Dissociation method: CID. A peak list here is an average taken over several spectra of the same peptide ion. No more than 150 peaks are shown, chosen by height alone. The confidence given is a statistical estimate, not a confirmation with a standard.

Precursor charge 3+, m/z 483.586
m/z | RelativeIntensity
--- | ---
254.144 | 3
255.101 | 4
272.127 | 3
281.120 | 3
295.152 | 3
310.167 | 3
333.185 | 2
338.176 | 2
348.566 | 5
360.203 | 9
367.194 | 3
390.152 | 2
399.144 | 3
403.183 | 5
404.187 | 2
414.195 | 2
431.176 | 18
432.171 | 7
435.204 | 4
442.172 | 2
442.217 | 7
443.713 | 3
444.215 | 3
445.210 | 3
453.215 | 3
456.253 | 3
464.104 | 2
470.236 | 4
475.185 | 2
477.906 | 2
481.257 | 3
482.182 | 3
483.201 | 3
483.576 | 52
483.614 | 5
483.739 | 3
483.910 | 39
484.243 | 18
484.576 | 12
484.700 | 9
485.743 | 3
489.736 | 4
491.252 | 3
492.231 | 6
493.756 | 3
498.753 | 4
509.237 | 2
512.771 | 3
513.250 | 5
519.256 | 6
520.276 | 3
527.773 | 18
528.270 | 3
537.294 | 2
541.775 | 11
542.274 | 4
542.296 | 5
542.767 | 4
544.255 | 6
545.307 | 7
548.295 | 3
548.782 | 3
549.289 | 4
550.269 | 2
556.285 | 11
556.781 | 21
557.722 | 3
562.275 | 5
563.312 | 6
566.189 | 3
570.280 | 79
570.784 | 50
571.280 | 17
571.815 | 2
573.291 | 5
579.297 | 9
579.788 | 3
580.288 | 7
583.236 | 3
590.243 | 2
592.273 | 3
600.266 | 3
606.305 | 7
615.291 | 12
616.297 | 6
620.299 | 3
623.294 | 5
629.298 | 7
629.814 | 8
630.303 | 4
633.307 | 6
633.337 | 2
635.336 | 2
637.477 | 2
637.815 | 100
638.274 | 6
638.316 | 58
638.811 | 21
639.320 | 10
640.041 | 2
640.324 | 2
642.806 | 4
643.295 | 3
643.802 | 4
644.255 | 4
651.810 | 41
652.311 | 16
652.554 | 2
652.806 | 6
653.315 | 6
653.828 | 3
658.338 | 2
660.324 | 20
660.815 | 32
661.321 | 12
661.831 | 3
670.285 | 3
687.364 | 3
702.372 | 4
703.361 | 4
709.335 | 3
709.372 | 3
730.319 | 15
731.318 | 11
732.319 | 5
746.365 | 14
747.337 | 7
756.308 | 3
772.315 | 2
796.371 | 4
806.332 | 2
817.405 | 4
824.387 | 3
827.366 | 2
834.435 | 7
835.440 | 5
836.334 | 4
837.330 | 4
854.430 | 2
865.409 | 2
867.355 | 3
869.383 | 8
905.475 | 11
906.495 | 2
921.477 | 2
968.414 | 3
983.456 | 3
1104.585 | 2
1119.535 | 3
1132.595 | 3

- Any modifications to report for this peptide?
  Yes, the peptide is modified: carbamidomethylation on C2.

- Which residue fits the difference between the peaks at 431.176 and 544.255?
  They sit 113.079 apart, and that matches leucine or isoleucine (L/I) (residue mass 113.084).

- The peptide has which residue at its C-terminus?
  Lysine, i.e. K.

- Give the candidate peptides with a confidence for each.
  RC(cam)NLADRPVGYK
Match confidence: almost certain, 99%

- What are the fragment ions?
  637.82 y_11-H2O²⁺, 570.28 b_10²⁺, 638.32 y_11-H2O²⁺+i, 483.58 parent³⁺, 570.78 b_10²⁺+i, 651.81 b_11²⁺, 483.91 parent³⁺+i, 638.81 y_11-H2O²⁺+2i, 484.24 parent³⁺+2i, 431.18 b_3, 571.28 b_10²⁺+2i, 652.31 b_11²⁺+i, 730.32 b_6, 484.58 parent³⁺+3i, 615.29 b_5, 541.78 b_9²⁺, 905.48 y_8, 731.32 b_6+i, 639.32 y_11-H2O²⁺+3i, 360.20 y_6²⁺, 869.38 b_7-NH3, 432.17 b_3+i, 834.44 y_7, 652.81 b_11²⁺+2i, 492.23 b_8²⁺, 563.31 y_5, 653.32 b_11²⁺+3i, 544.26 b_4, 616.30 b_5+i, 403.18 a_3, 732.32 b_6+2i, 835.44 y_7+i, 817.41 y_7-NH3, 542.77 b_9²⁺+2i, 643.80 b_11-NH3²⁺+i, 435.20 b_7-NH3²⁺, 642.81 b_11-H2O²⁺, 542.27 b_9²⁺+i, 702.37 y_6-NH3, 1132.60 y_10, 643.30 b_11-NH3²⁺, 456.25 internal LADR, 254.14 internal PVG, 983.46 b_8, 310.17 y_2, 272.13 internal DR, 443.71 b_7²⁺, 367.19 y_3, 414.20 internal NLAD, 477.91 parent-NH3³⁺, 404.19 a_3+i